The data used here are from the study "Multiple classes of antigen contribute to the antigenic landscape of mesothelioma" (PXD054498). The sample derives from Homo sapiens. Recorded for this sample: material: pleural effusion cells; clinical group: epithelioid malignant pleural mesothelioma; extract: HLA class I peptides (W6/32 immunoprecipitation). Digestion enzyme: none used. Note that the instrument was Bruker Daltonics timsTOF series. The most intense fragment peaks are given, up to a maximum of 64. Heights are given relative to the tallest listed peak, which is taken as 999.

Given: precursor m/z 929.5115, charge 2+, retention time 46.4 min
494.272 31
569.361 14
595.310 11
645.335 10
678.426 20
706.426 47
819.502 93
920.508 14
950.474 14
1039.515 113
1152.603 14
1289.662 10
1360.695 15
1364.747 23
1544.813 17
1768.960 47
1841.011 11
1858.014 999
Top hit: LVTLAAHLPAEFTPAVHA (fairly high)
Modified residues: none; Molecular formula: C87H136N22O23; Theoretical neutral mass: 1857.0149 Da; Precursor mass error: -3.5 ppm; From protein: Hemoglobin subunit alpha (HBA1, P69905); Protein positions: 107-124; Species: Homo sapiens
Fragment ions:
precursor 1858.014
y10 1039.515
b8 819.502
b7 706.426
b17 1768.960
y5 494.272
b13 1364.747
a7 678.426
y15 1544.813
y13 1360.695
y11 1152.603
precursor-H2O++ 920.508
b6 569.361
y6 595.310
y12 1289.662
y12++ 645.335